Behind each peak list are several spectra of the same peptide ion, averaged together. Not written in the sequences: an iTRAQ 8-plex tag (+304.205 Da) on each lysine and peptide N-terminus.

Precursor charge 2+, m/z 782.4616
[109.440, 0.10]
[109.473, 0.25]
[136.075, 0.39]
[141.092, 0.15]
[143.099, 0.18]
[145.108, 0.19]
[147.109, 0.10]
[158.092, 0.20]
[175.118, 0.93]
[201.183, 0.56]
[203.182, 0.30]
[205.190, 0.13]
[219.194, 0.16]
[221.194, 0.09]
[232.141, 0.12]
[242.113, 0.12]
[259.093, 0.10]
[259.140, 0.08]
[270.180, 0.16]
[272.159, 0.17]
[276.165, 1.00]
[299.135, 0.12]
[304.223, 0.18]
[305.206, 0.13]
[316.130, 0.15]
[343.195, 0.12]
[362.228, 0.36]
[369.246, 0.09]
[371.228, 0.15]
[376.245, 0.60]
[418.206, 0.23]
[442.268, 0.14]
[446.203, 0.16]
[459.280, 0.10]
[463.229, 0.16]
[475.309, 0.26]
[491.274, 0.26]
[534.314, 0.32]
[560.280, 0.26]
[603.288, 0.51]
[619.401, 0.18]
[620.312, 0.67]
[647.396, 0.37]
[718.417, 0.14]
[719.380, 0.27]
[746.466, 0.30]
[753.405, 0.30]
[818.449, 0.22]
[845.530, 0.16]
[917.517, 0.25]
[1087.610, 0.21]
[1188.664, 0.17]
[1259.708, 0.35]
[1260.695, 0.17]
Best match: ATGIVVVPGSGFR
Probability correct: 0.99
Modifications: only the fixed ones; Backbone bonds with an ion: 8 of 12; Organism: Arabidopsis thaliana; Residues the ladder does not order: P8-F12
Peak annotations: 175.118: y1, 620.312: y6, 376.245: b1, 603.288: y6-NH3, 647.396: b4, 534.314: b3, 746.466: b5, 719.380: y7, 917.517: y9, 818.449: y8, 1087.610: y11, 158.092: y1-NH3, 619.401: a4, 1188.664: y12, 272.159: TGI internal, 845.530: b6, 270.180: GIV internal, 446.203: PGSGF internal, 371.228: TGIV internal, 305.206: tag ion, 299.135: PGSG internal, 242.113: PGS internal, 459.280: b2-H2O, 369.246: GIVV internal

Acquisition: The biological source of the sample is Arabidopsis thaliana. The peptide ions were fragmented by HCD.